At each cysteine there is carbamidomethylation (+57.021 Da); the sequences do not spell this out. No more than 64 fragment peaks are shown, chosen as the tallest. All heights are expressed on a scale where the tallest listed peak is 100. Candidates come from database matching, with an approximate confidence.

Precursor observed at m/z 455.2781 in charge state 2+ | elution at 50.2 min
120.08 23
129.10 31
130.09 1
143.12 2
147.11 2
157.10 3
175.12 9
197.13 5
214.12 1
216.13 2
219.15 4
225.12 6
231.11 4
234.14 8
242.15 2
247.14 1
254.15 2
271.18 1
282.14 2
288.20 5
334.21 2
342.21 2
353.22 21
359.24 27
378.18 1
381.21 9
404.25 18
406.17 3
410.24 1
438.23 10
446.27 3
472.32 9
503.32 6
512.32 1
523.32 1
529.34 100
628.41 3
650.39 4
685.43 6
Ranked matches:
1. [Glu->pyro-Glu]-ELGVGIALR, 75%
Peak labels: 129.10 [int(GV-CO)]; 157.10 [int(GV)]; 175.12 [y1]; 197.13 [a2]; 214.12 [int(GVG)]; 225.12 [b2]; 242.15 [int(GIA)]; 254.15 [a3]; 271.18 [y2-NH3]; 282.14 [b3]; 288.20 [y2]; 342.21 [y3-NH3]; 353.22 [a4]; 359.24 [y3]; 381.21 [b4]; 410.24 [a5]; 438.23 [b5]; 446.27 [p-H2O²⁺]; 472.32 [y4]; 512.32 [y5-NH3]; 529.34 [y5]; 628.41 [y6]; 685.43 [y7]

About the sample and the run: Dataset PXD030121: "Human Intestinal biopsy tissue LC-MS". The specimen is from Homo sapiens. The peptides come from proteins digested with trypsin. Data were collected with HCD fragmentation on Orbitrap Exploris 480.